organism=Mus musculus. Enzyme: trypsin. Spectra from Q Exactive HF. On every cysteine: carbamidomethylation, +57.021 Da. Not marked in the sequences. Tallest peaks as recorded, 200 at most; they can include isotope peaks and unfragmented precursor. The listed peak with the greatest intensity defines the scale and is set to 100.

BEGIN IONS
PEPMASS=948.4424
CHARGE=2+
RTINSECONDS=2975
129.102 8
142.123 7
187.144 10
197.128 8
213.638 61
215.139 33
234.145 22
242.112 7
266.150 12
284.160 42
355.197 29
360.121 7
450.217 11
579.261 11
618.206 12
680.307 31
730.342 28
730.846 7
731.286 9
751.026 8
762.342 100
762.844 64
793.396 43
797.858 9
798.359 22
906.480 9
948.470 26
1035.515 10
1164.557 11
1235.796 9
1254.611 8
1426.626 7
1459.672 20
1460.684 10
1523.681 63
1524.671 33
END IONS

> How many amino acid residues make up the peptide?
It has 17 residues.

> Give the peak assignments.
y2 234.145
y4 450.217
y5 579.261
y6 680.307
y7 793.396
y8 906.480
y9 1035.515
y10 1164.557
y12 1426.626
y13 1523.681
y13^2 762.342
y14^2 797.858
b2 215.139
y1-18 129.102
y13-64 1459.672
y13-64^2 730.342
b2-18 197.128
b3-18 284.160
b4-18 355.197
a2 187.144
internal PDM[+15.9949] 360.121
internal PDM[+15.9949]EE 618.206
internal PDM[+15.9949]EEI 731.286
y13-64^2 isotope 730.846
y13^2 isotope 762.844
y13-64 isotope 1460.684

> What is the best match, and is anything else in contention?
{"ITSAPDM[+15.9949]EEILTESESK": "confident"}

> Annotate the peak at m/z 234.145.
m/z 234.145 is identified as y2, representing the last 2 residues (SK), charge 1+.